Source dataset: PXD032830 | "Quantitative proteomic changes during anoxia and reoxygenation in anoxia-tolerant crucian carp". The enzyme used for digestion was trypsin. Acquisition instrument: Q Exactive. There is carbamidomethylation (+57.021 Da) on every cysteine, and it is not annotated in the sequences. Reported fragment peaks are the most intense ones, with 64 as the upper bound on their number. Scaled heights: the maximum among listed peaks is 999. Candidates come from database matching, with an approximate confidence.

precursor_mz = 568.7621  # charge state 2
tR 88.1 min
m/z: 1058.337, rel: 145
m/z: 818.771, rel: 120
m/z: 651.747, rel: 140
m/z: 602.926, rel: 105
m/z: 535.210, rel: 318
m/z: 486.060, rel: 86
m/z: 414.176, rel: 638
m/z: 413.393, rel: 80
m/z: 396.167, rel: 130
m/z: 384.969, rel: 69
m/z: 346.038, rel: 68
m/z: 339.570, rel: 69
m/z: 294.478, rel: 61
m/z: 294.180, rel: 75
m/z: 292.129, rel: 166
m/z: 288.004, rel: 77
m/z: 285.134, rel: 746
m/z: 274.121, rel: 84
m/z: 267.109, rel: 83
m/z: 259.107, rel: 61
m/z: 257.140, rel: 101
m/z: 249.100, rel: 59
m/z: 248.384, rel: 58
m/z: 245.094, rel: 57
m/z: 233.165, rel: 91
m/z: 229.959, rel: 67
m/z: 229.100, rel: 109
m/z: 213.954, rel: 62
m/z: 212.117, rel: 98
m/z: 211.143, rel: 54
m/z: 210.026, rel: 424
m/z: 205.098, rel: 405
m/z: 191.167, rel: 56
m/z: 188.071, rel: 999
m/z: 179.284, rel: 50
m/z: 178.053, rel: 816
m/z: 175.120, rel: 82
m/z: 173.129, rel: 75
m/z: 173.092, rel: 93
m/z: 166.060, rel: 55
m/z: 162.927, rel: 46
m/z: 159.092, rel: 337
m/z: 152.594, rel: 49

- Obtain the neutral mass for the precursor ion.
  1135.510 Da, from (m/z − 1.00728) × 2.

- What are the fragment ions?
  {"205.098": "y(1)", "292.129": "y(2)", "285.134": "b(2)", "414.176": "b(3)", "274.121": "y(2)-H2O", "396.167": "b(3)-H2O", "257.140": "a(2)", "159.092": "immonium W"}

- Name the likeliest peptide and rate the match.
  FHEFLGNSW [98%]

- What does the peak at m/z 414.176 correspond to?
  The ion b(3) gives the peak at m/z 414.176; it corresponds to the first 3 residues (FHE), charge 1+.